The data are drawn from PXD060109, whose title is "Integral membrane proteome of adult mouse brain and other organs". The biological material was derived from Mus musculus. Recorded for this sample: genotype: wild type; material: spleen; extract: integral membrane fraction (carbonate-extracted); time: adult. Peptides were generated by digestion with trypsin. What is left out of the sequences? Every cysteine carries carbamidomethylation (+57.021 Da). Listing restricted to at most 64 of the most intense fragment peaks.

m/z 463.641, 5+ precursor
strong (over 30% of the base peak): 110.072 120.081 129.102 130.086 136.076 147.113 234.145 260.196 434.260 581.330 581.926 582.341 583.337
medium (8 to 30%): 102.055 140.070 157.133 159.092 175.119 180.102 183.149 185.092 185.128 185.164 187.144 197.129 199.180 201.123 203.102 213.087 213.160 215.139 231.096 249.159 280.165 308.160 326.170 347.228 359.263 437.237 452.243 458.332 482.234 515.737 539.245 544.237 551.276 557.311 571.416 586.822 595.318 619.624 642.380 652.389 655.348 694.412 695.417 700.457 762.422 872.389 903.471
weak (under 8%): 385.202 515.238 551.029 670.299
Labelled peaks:
ion	m/z
y1 +K	147.113
y2 +L	260.196
y3 +V	359.263
y4 +V	458.332
y5 +L	571.416
y6 +E	700.457
y10++	586.822
y11++ +H	655.348
y11+++	437.237
y13++ +TL	762.422
b15++	872.389
b15+++	581.926
b16+++ +L	619.624
y1-H2O	129.102
y1-NH3	130.086
b2-CH4SO	197.129
immonium E	102.055
immonium H	110.072
immonium Y	136.076
Candidates, best first: {"LM[Oxidation]KEDGTTLHDGYHELVVLK": "highly likely"}
Elemental formula: C102H164N26O33S
Theoretical neutral mass: 2313.1675 Da
Intensity explained: 41%
Bonds covered: 9 of 19
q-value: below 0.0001